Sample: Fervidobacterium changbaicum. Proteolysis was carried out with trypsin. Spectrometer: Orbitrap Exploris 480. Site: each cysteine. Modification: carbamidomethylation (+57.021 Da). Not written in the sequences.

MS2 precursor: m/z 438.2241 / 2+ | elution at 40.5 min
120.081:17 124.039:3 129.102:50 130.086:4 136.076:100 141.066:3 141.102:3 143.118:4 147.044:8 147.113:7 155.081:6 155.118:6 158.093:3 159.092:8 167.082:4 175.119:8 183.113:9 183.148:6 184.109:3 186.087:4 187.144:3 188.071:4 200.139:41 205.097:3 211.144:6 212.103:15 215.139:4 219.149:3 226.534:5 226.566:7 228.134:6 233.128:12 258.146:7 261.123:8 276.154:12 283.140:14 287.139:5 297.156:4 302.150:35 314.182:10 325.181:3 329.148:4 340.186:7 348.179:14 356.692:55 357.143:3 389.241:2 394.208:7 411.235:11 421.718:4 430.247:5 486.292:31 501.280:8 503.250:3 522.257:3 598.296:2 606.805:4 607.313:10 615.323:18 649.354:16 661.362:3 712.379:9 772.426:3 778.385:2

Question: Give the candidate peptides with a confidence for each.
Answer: YPNAKPW, probability 99%

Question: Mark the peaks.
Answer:
imm(Y) 136.08
y6^2 356.69
internal AK 200.14
y2 302.15
y5 615.32
internal PN 212.10
internal PNA 283.14
y6-NH3^2 348.18
a2 233.13
internal PNAK 411.24
internal NAK 314.18
y6 712.38
imm(W) 159.09
b2 261.12
y4 501.28
y3 430.25
internal NA 186.09
y1 205.10
internal PN-CO 184.11
internal NA-CO 158.09
y5-NH3 598.30

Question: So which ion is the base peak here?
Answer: m/z 136.076 is identified as imm(Y), representing the immonium ion of tyrosine.

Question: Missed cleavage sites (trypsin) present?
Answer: There are none.

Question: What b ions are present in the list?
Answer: b2.

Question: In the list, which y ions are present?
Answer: y1, y2, y3, y4, y5 and y6.